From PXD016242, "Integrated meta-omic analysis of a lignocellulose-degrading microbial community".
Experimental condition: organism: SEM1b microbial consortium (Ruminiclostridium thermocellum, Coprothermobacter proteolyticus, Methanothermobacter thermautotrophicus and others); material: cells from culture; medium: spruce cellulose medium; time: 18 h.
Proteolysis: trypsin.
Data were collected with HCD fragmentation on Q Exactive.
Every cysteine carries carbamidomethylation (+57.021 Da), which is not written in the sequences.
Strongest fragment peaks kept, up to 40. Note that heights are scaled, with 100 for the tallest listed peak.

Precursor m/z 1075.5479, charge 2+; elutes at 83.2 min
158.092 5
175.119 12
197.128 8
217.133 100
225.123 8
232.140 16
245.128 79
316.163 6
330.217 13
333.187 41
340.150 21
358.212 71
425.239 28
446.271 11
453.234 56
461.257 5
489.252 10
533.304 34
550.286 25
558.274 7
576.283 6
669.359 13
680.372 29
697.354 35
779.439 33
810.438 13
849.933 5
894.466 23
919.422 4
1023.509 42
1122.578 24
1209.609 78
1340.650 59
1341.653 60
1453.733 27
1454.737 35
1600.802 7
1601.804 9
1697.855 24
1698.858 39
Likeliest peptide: [Gln->pyro-Glu]-QIDLPFLMSVEDVFSITGR
Assignment confidence: 0.99
Alternatives: none found
Theoretical neutral mass: 2149.0765 Da | Intensity explained: 97% | Protein match: Elongation factor Tu (tuf, L7VVM9) | Protein positions: 213-231 | Protein's organism: Thermoclostridium stercorarium | Precursor neutral mass: 2149.081 Da | Residues whose order the peaks leave open: Q1-I2
Interpreted peaks: int(PF-CO) (217.13), int(PF) (245.13), y11 (1209.61), int(LPF) (358.21), y12 iso1 (1341.65), y12 (1340.65), b4 (453.23), y9 (1023.51), y3 (333.19), y15 iso1 (1698.86), b6 (697.35), y13 iso1 (1454.74), y5 (533.30), y7 (779.44), y6 (680.37), a4 (425.24), y13 (1453.73), b5 (550.29), y15 (1697.86), y10 (1122.58), y8 (894.47), b3 (340.15), y2 (232.14), b7 (810.44), a6 (669.36), y1 (175.12), y4 (446.27), int(PFLM) (489.25), y14 iso1 (1601.80), a2 (197.13), b2 (225.12), y14 (1600.80), int(PFLMS) (576.28), y3-NH3 (316.16), y1-NH3 (158.09)